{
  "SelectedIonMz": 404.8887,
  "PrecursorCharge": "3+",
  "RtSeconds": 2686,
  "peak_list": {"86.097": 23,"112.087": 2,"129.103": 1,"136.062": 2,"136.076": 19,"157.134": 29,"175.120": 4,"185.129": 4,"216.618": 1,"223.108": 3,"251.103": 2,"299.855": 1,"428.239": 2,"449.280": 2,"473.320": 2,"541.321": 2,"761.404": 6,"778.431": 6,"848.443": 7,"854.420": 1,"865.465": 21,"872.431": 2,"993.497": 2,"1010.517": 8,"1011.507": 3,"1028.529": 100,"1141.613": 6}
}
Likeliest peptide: AIYSGYIRNR (prob. 0.99)
Modifications: none | Formula: C54H85N17O15 | Calculated mass: 1211.6411 Da | Mass error: +2.6 ppm | Matched intensity: 94% | Cleavages seen: 5 of 9 | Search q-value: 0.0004 | Protein match: Structural maintenance of chromosomes flexible hinge domain-containing protein 1 (SMCHD1, A6NHR9) | Position in protein: 281-290 | Order not fixed by the main ion series: G5-N9
Fragment annotation:
ion	m/z
y8	1028.529
a2	157.134
L/I immonium	86.097
y7	865.465
Y immonium	136.076
y8-H2O	1010.517
y7-NH3	848.443
y6	778.431
y6-NH3	761.404
y9	1141.613
y1	175.120
b2	185.129
int. YS-CO	223.108
y8-NH3	1011.507
y4-NH3	541.321
y3-NH3	428.239
R-NH3 immonium	112.087
int. YS	251.103

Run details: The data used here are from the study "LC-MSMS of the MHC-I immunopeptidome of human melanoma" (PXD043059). Origin (species): Homo sapiens. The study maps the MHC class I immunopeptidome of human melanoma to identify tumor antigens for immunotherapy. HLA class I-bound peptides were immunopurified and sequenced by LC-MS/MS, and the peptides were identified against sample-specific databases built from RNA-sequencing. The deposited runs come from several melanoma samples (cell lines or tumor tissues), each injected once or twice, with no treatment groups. Recorded for this sample: extract: MHC class I immunoprecipitated peptides. Note that the peptides were measured with no protease digestion. Run on orbitrap.